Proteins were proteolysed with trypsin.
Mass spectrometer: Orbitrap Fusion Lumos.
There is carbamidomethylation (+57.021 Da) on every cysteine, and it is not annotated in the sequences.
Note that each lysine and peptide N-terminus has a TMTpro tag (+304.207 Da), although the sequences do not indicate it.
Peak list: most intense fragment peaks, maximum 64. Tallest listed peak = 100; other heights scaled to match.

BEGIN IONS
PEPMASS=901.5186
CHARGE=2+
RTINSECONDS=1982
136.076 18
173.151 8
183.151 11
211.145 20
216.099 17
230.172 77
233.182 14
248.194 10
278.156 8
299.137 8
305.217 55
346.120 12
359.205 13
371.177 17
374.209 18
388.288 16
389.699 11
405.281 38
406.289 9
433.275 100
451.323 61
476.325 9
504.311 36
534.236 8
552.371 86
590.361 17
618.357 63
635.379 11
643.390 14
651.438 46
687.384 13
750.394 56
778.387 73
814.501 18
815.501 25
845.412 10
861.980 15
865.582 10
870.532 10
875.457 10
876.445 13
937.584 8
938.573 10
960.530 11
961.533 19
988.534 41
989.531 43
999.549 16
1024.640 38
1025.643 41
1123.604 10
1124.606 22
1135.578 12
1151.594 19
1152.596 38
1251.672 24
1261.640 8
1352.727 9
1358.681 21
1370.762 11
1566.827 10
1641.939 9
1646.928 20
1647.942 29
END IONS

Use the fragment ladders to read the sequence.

Neutral mass 1801.023 Da (precursor m/z 901.5186, 2+).

y series, reading in from the C-terminus, initial value water plus a proton (19.018):
y1 451.323: +432.305 = K(+304.21)
y2 552.371: +101.048 = T
y3 651.438: +99.067 = V
y4 814.501: +163.063 = Y
y6 1024.640: +210.139 = a gap that may be L/I + P (this step gives no order)
Gap between the last y ion and the whole peptide (MH+): 777.39 = a gap, not read here

b ions in order from the N-terminus, measured from a proton (1.007):
b1 433.275: +432.268 = Q with the terminal +304.21
b2 504.311: +71.036 = A
b3 618.357: +114.046 = N
b4 778.387: +160.030 = C(+57.02)
b6 988.534: +210.147 = a gap that may be L/I + P (this step gives no order)
b7 1151.594: +163.060 = Y
Difference between MH+ less water and the last b ion: 632.43 = a gap, not read here

Sequence with mass gaps: QANC[210.147]YVTK.

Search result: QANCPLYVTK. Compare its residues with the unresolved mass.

- PL: calculated 210.137, observed 210.147
Calculated mass 1801.005 Da; observed 1801.023 Da.

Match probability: 90%
Marked peaks:
136.076: immonium Y
183.151: int. PL-CO
211.145: int. PL
305.217: intact tag
346.120: int. ANC
371.177: int. CPL
374.209: int. PLY
405.281: a1+
433.275: b1+
451.323: y1+
504.311: b2+
552.371: y2+
590.361: a3+
618.357: b3+
651.438: y3+
750.394: a4+
778.387: b4+
814.501: y4+
960.530: a6+
988.534: b6+
989.531: b6+ isotope
1024.640: y6+
1025.643: y6+ isotope
1151.594: b7+
1352.727: y9-NH3+